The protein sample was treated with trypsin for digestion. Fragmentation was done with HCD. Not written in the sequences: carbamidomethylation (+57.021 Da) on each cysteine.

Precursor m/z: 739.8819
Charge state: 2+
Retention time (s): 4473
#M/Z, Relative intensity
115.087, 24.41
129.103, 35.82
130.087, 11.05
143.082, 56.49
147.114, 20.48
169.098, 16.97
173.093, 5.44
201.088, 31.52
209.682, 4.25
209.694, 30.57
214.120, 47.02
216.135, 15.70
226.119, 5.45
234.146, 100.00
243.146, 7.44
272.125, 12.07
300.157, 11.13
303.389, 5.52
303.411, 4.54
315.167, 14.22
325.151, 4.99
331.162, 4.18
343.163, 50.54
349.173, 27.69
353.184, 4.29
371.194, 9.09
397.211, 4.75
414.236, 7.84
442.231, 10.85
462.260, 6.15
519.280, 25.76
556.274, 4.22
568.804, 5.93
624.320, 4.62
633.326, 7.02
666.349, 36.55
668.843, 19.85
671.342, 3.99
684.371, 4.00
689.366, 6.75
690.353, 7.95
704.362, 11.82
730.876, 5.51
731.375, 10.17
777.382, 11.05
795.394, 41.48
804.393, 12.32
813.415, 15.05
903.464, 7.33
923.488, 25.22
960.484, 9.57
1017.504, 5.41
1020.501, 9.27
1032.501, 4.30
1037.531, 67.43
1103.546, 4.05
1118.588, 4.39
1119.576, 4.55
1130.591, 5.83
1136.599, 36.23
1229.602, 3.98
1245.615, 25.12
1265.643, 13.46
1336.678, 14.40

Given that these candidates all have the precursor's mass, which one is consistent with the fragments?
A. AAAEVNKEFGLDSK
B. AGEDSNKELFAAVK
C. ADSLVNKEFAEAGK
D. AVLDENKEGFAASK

Best fit: A

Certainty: 0.99
Assigned peaks: 115.087 a_2; 129.103 y_1-H2O; 130.087 y_1-NH3; 143.082 b_2; 147.114 y_1; 173.093 AE-CO internal; 201.088 AE internal; 214.120 b_3; 216.135 y_2-H2O; 234.146 y_2; 243.146 NK internal; 272.125 AAE internal; 300.157 AEV internal; 315.167 a_4; 325.151 b_4-H2O; 331.162 y_3-H2O; 343.163 b_4; 349.173 y_3; 371.194 AAEV internal; 414.236 a_5; 442.231 b_5; 462.260 y_4; 519.280 y_5; 556.274 b_6; 568.804 y_10 2+; 624.320 y_11-H2O 2+; 633.326 y_11 2+; 666.349 y_6; 668.843 y_12 2+; 684.371 b_7; 704.362 y_13 2+; 730.876 precursor-H2O 2+; 731.375 precursor-NH3 2+; 777.382 y_7-H2O; 795.394 y_7; 813.415 b_8; 923.488 y_8; 960.484 b_9; 1017.504 b_10; 1020.501 y_9-NH3; 1037.531 y_9; 1118.588 y_10-H2O; 1119.576 y_10-NH3; 1130.591 b_11; 1136.599 y_10; 1245.615 b_12; 1265.643 y_11; 1336.678 y_12